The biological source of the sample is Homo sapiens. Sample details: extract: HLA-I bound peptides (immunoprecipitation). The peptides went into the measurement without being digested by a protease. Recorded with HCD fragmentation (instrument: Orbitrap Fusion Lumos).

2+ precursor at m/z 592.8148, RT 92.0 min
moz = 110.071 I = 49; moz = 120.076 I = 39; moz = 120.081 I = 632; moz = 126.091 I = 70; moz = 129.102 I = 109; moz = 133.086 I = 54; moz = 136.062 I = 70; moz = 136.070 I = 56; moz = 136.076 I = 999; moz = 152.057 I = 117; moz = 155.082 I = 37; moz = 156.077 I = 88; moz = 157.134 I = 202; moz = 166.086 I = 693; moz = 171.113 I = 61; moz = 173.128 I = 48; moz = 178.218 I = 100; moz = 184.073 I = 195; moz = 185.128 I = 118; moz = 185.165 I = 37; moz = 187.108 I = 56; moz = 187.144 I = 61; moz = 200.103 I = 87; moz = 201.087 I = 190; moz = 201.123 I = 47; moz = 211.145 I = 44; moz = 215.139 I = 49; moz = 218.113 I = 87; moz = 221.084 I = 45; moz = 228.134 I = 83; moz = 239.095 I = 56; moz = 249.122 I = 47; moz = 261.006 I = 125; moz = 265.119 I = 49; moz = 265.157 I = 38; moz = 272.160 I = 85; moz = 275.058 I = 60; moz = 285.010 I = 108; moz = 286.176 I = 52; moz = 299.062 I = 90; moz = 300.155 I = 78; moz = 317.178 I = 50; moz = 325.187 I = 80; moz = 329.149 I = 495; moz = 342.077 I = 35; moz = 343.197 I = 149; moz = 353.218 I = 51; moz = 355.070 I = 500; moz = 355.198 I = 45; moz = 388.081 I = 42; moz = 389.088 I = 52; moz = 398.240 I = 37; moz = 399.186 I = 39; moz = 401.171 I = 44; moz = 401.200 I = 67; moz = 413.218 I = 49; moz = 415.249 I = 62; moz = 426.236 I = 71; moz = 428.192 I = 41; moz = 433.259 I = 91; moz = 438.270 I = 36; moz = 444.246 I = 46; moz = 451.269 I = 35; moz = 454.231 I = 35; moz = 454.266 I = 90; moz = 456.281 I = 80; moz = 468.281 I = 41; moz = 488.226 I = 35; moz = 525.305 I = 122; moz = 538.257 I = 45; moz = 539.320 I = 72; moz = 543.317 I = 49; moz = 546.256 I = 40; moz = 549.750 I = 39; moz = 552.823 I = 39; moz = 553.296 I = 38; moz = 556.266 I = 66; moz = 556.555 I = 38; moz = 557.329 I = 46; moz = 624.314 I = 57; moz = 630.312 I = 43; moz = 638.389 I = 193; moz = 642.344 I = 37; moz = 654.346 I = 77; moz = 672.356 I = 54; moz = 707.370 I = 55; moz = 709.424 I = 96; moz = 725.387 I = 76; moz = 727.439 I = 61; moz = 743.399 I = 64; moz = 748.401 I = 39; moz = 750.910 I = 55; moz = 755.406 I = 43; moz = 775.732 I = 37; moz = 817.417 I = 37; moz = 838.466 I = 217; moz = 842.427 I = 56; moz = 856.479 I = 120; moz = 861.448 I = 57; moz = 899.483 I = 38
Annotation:
166.086 → y1 +F
329.149 → y2 +Y
842.427 → y7
185.128 → b2 +AL
286.176 → b3 +T
343.197 → b4 +G
456.281 → b5 +L
557.329 → b6 +T
727.439 → b8 +VA
856.479 → b9 +E
325.187 → b4-H2O
438.270 → b5-H2O
539.320 → b6-H2O
638.389 → b7-H2O
709.424 → b8-H2O
838.466 → b9-H2O
157.134 → a2
171.113 → GL internal
173.128 → TV-CO internal
187.144 → LT-CO internal
201.087 → AE internal
201.123 → TV internal
215.139 → LT internal
272.160 → LTG internal
300.155 → VAE internal
401.200 → TVAE internal
120.081 → imm. F
136.076 → imm. Y
Sequences that fit: {"ALTGLTVAEYF": "99%"}
Molecular formula: C56H85N11O17
Mass error: +2.2 ppm
Matched intensity: 52%
Backbone bonds with an ion: 8 of 10
Protein match: ATP synthase F(1) complex subunit beta, mitochondrial (ATP5F1B, P06576)
Taxon: Homo sapiens
Observed mass: 1183.615 Da
Order taken from the database: A1-L2, V7-A8